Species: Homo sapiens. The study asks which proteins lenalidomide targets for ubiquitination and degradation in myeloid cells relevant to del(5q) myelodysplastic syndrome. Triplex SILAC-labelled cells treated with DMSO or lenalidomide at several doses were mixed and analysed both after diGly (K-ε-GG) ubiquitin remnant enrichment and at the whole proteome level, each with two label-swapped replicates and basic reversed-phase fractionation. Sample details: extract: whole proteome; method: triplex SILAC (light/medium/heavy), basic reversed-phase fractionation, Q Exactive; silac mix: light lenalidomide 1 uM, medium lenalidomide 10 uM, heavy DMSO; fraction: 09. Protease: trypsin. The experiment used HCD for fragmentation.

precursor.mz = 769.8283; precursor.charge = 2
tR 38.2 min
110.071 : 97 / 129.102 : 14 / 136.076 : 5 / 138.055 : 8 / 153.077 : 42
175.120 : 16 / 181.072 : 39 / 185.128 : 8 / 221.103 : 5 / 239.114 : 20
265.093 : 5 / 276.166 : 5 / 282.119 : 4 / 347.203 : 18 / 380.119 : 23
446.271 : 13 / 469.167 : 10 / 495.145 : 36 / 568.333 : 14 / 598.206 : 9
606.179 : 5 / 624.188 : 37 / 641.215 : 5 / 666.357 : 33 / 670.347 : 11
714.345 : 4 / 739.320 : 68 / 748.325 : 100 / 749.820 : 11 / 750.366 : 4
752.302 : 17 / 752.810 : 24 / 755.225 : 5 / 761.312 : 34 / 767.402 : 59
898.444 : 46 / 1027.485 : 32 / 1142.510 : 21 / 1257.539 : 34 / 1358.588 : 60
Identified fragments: y1 +R at 175.120, y2 +T at 276.166, y3 +A at 347.203, y4 +V at 446.271, y6 +GY at 666.357, y7 +T at 767.402, y8 +M at 898.444, y9 +E at 1027.485, y10 +D at 1142.510, y11 +D at 1257.539, y12 +T at 1358.588, b1 +(carb)-H at 181.072, b2 +T at 282.119, b5 +DDE at 641.215, a1 at 153.077, precursor-17(2+) at 761.312, imm H at 110.071, imm Y at 136.076
Leading candidate: (carb)-HTDDEMTGYVATR
Confidence in the match: 0.99
Modifications: carbamylation on the N-terminus
Cleavages seen: 11 of 12
From protein: Mitogen-activated protein kinase 14 (MAPK14, Q16539)
Residues: 174-186
Protein's organism: Homo sapiens
Measured neutral mass: 1537.642 Da